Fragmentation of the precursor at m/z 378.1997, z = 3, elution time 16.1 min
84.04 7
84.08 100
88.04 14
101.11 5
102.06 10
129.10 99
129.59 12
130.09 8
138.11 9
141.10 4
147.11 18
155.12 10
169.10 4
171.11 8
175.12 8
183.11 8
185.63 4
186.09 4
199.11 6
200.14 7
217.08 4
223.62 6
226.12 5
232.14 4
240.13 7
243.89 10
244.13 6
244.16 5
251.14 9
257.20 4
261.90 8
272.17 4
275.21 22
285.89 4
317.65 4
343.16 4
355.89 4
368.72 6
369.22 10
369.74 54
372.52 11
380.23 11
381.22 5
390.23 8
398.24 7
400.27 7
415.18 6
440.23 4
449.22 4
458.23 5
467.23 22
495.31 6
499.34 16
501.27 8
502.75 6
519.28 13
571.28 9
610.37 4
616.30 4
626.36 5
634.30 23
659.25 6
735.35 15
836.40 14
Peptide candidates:
1. KAPTTDEDKK [0.99]
Modifications: none
Chemical formula: C47H81N13O19
Precursor mass error: +0.1 ppm
Intensity explained: 67%
Bonds covered: 9 of 9
Measured neutral mass: 1131.577 Da
Order taken from the database: none
Peak annotations:
84.04 7 E-H2O immonium
84.08 100 K-NH3 immonium
88.04 14 D immonium
101.11 5 a1
102.06 10 E immonium
129.10 99 y1-H2O
129.59 12 y2-NH3^2
130.09 8 y1-NH3
138.11 9 y2^2
141.10 4 unknown
147.11 18 y1
155.12 10 unknown
169.10 4 unknown
171.11 8 unknown
175.12 8 unknown
183.11 8 b2-NH3
185.63 4 unknown
186.09 4 unknown
199.11 6 unknown
200.14 7 b2
217.08 4 unknown
223.62 6 unknown
226.12 5 unknown
232.14 4 unknown
240.13 7 unknown
243.89 10 unknown
244.13 6 unknown
244.16 5 unknown
251.14 9 y4-H2O^2
257.20 4 y2-H2O
261.90 8 unknown
272.17 4 unknown
275.21 22 y2
285.89 4 unknown
317.65 4 y5^2
343.16 4 unknown
355.89 4 unknown
368.72 6 unknown
369.22 10 unknown
369.74 54 unknown
372.52 11 precursor-NH3^3
380.23 11 b4-H2O
381.22 5 b4-NH3
390.23 8 y3
398.24 7 b4
400.27 7 unknown
415.18 6 int. PTTD
440.23 4 unknown
449.22 4 unknown
458.23 5 y8-H2O^2
467.23 22 y8^2
495.31 6 unknown
499.34 16 unknown
501.27 8 y4-H2O
502.75 6 y9^2
519.28 13 y4
571.28 9 unknown
610.37 4 unknown
616.30 4 y5-H2O
626.36 5 unknown
634.30 23 y5
659.25 6 int. PTTDED
735.35 15 y6
836.40 14 y7

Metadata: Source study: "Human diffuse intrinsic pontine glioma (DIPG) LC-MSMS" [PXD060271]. This one is from Homo sapiens. Sample conditions: material: cells; extract: anti-Flag immunoprecipitation. Enzymatic digestion was performed using trypsin. Instrument and fragmentation method: Q Exactive HF, HCD.